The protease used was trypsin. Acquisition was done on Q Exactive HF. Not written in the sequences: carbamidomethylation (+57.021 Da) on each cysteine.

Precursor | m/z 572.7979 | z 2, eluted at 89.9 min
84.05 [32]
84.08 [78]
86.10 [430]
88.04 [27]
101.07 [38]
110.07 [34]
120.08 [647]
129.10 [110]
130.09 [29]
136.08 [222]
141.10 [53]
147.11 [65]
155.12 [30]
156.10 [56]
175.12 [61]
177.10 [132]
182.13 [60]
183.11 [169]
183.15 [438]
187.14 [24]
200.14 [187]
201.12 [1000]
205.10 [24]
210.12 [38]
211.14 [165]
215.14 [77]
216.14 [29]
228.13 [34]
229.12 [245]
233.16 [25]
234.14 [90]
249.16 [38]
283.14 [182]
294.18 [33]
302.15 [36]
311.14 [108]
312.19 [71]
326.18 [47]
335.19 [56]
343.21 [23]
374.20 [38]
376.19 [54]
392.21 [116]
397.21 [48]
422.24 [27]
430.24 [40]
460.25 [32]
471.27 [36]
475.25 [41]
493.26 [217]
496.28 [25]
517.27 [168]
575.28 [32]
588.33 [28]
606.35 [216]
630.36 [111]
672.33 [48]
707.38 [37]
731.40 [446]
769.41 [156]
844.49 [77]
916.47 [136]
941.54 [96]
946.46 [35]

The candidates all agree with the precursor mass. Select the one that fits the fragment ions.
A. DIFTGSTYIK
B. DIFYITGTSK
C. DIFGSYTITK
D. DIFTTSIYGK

Result: B, DIFYITGTSK.

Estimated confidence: 0.99
Ions assigned: 84.08 -> immonium K-17; 86.10 -> immonium L/I; 88.04 -> a1; 120.08 -> immonium F; 129.10 -> y1-18; 130.09 -> y1-17; 136.08 -> immonium Y; 147.11 -> y1; 187.14 -> int IT-28; 201.12 -> a2; 215.14 -> int IT; 216.14 -> y2-18; 229.12 -> b2; 234.14 -> y2; 283.14 -> int FY-28; 311.14 -> int FY; 335.19 -> y3; 374.20 -> y4-18; 376.19 -> b3; 392.21 -> y4; 475.25 -> y5-18; 493.26 -> y5; 588.33 -> y6-18; 606.35 -> y6; 769.41 -> y7; 916.47 -> y8
Apparently also in the isolation window: GFPITISSPAR [z=2] - 175.12 -> y1; 205.10 -> b2; 302.15 -> b3; 343.21 -> y3; 430.24 -> y4; 517.27 -> y5; 630.36 -> y6; 731.40 -> y7; 844.49 -> y8; 941.54 -> y9